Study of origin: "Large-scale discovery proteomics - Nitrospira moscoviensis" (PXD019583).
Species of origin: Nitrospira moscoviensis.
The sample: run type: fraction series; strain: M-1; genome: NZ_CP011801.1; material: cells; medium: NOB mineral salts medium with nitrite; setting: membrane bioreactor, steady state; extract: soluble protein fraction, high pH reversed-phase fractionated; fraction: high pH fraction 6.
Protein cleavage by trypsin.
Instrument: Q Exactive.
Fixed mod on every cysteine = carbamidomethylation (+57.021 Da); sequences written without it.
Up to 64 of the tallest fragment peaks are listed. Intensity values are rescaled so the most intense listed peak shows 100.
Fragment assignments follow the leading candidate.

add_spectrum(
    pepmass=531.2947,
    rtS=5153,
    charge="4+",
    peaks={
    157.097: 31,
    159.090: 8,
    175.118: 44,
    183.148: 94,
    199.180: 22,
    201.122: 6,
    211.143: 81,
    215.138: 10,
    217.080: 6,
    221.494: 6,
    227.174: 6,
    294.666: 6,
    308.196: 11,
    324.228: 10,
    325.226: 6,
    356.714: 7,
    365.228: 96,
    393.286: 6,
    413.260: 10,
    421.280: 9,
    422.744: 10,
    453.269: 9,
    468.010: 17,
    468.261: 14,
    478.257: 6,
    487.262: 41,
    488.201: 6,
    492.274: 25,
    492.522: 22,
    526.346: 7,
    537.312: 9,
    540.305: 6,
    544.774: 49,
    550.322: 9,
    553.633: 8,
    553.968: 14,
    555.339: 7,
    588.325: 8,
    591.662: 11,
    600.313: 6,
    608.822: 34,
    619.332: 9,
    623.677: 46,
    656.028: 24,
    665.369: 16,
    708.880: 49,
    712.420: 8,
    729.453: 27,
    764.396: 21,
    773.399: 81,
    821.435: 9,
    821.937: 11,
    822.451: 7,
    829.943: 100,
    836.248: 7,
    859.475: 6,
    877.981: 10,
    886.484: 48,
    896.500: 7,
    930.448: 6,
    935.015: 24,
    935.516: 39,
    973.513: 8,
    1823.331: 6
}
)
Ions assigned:
175.118	y1+
729.453	y5+
365.228	y5++
422.744	y6++
973.513	y7+
487.262	y7++
544.774	y8++
608.822	y9++
665.369	y10++
708.880	y11++
773.399	y12++
829.943	y13++
553.633	y13+++
886.484	y14++
935.015	y15++
623.677	y15+++
468.010	y15++++
656.028	y16+++
492.274	y16++++
157.097	b2+
413.260	y3-NH3+
526.346	y4-NH3+
712.420	y5-NH3+
356.714	y5-NH3++
478.257	y7-H2O++
600.313	y9-NH3++
764.396	y12-H2O++
821.435	y13-NH3++
877.981	y14-NH3++
183.148	int(PL-CO)
199.180	int(LI-CO)
201.122	int(SL)
211.143	int(PL)
217.080	int(ES)
227.174	int(LI)
308.196	int(PPL)
324.228	int(PLI)
421.280	int(PPLI)
453.269	int(PLIE)
488.201	int(KDED)
550.322	int(PPLIE)
555.339	int(WLVR)
159.090	Imm-W
468.261	y15++++ 13C
492.522	y16++++ 13C
553.968	y13+++ 13C
821.937	y13-NH3++ 13C
935.516	y15++ 13C
Peptide matches:
#1 GVPPLIESLKDEDWLVRR 0.99
Modifications: none | Error: -4.0 ppm | Explained intensity: 91% | Bonds covered: 13 of 17 | Taxon: Nitrospira moscoviensis